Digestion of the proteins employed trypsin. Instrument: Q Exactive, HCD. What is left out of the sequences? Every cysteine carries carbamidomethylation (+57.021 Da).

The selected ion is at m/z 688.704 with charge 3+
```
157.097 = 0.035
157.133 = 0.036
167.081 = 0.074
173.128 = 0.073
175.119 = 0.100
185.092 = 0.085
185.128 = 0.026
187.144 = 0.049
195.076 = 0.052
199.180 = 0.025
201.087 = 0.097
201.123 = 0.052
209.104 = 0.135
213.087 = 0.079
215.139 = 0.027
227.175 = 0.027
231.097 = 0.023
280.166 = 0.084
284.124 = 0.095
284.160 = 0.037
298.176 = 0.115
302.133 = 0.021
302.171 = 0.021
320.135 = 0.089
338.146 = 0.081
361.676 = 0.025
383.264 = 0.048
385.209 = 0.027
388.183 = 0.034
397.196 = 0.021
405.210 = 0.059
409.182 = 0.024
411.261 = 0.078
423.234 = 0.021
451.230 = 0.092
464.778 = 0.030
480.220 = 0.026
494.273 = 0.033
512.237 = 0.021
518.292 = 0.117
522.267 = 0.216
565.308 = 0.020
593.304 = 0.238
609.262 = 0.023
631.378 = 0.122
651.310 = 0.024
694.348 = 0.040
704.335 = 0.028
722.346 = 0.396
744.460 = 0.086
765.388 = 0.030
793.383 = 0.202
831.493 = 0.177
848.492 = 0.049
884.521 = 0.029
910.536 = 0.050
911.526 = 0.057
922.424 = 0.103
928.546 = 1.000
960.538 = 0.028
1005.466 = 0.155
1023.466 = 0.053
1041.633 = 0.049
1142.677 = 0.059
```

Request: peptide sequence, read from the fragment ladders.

The precursor at m/z 688.704, charge 3+, has a neutral mass of 2063.090 Da.

y fragments, read from the C-terminus, starting with one water and one proton (19.018):
y1 175.119: +156.101 = R
y3 405.210: +230.091 = a gap that fits E + T, or M + V (order open)
y4 518.292: +113.082 = L/I
y5 631.378: +113.086 = L/I
y6 744.460: +113.082 = L/I
y7 831.493: +87.033 = S
y8 928.546: +97.053 = P
y9 1041.633: +113.087 = L/I
y10 1142.677: +101.044 = T
Last y -> MH+ (whole peptide): 921.42 = a gap, not read here

Here is the b series, read from the N-terminus and starting from a proton (1.007):
b2 209.104: +208.097 = a gap that fits A + H (order open)
b3 338.146: +129.042 = E
b4 451.230: +113.084 = L/I
b5 522.267: +71.037 = A
b6 593.304: +71.037 = A
b7 722.346: +129.042 = E
b8 793.383: +71.037 = A
b9 922.424: +129.041 = E
b10 1023.466: +101.042 = T

Result: {208.097}ELAAEAETLPSLLL{230.091}R, incomplete where a mass is shown. L stands for leucine or isoleucine, which have the same mass.

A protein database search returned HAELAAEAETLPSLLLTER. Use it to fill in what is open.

208.097 Da is HA, whose residues add up to 208.096.
230.091 Da is TE, whose residues add up to 230.090.
Total: 2063.090 Da calculated, 2063.090 Da from the precursor.

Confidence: 99%
Peak assignments: 175.119 is y1+, 405.210 is y3+, 518.292 is y4+, 631.378 is y5+, 744.460 is y6+, 831.493 is y7+, 928.546 is y8+, 464.778 is y8++, 1041.633 is y9+, 1142.677 is y10+, 209.104 is b2+, 338.146 is b3+, 451.230 is b4+, 522.267 is b5+, 593.304 is b6+, 722.346 is b7+, 361.676 is b7++, 793.383 is b8+, 397.196 is b8++, 922.424 is b9+, 1023.466 is b10+, 512.237 is b10++, 388.183 is y3-NH3+, 910.536 is y8-H2O+, 911.526 is y8-NH3+, 320.135 is b3-H2O+, 704.335 is b7-H2O+, 1005.466 is b10-H2O+, 423.234 is a4+, 494.273 is a5+, 565.308 is a6+, 694.348 is a7+, 765.388 is a8+, 157.097 is internal-PS-CO, 157.133 is internal-LA-CO, 167.081 is internal-PS-H2O, 173.128 is internal-SL-CO, 185.092 is internal-PS, 185.128 is internal-LA, 187.144 is internal-TL-CO, 199.180 is internal-LL-CO, 201.087 is internal-AE, 201.123 is internal-SL, 213.087 is internal-ET-H2O, 215.139 is internal-TL, 227.175 is internal-LL, 231.097 is internal-ET, 280.166 is internal-LPS-H2O, 284.124 is internal-AET-H2O, 298.176 is internal-LPS, 302.133 is internal-AET, 385.209 is internal-AELA, 411.261 is internal-LPSL